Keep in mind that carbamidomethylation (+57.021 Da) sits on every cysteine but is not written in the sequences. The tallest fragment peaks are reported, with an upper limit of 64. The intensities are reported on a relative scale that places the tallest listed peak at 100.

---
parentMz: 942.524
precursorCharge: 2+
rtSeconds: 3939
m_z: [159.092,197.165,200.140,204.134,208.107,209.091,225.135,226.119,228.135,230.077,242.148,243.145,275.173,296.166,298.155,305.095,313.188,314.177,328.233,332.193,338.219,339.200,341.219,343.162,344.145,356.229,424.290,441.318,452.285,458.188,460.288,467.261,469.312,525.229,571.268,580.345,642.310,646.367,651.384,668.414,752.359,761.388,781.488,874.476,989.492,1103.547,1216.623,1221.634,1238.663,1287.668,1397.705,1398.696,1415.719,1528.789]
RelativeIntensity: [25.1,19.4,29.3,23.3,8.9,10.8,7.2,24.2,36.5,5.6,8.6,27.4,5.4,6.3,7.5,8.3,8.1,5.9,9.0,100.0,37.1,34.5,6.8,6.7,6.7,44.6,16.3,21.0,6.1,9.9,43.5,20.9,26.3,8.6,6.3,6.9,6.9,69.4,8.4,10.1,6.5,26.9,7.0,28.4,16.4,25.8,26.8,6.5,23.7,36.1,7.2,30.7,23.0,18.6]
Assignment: KNIIQALNDLDWKGAGK (99%)
Formula: C84H138N24O25
Calculated mass: 1883.0265 Da
Matched intensity: 87%
Bond coverage: 14 of 16
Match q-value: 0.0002
Protein: Citryl-CoA lyase (HYPDE_38943, N0B8U3)
Location: 57-73
Order taken from the database: K1-N2, G16-K17
Annotation: W immonium (159.092), NI-28 internal (200.140), y2 (204.134), b2-18 (225.135), b2-17 (226.119), NI internal (228.135), ND internal (230.077), IQ internal (242.148), b2 (243.145), y3 (275.173), IQA internal (313.188), a3 (328.233), y4 (332.193), b3-18 (338.219), b3-17 (339.200), NII internal (341.219), LND internal (343.162), DLD internal (344.145), b3 (356.229), a4 (441.318), b4-17 (452.285), NDLD internal (458.188), y5 (460.288), b4 (469.312), b5-17 (580.345), y6 (646.367), b6-17 (651.384), b6 (668.414), y7 (761.388), b7 (781.488), y8 (874.476), y9 (989.492), y10 (1103.547), y11 (1216.623), b11-17 (1221.634), b11 (1238.663), y12 (1287.668), y13-18 (1397.705), y13-17 (1398.696), y13 (1415.719), y14 (1528.789)

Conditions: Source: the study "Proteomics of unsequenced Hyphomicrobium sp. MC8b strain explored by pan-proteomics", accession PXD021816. The sample material stems from Hyphomicrobium sp. MC8b. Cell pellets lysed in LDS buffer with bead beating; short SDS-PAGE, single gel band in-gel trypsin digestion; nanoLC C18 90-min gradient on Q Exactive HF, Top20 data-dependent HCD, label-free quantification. The sample: strain: MC8b; material: cells; medium: mineral minimal medium; time: exponential phase; genome: PRJEB40967. The sample was digested using trypsin. The peptides were measured on Q Exactive HF.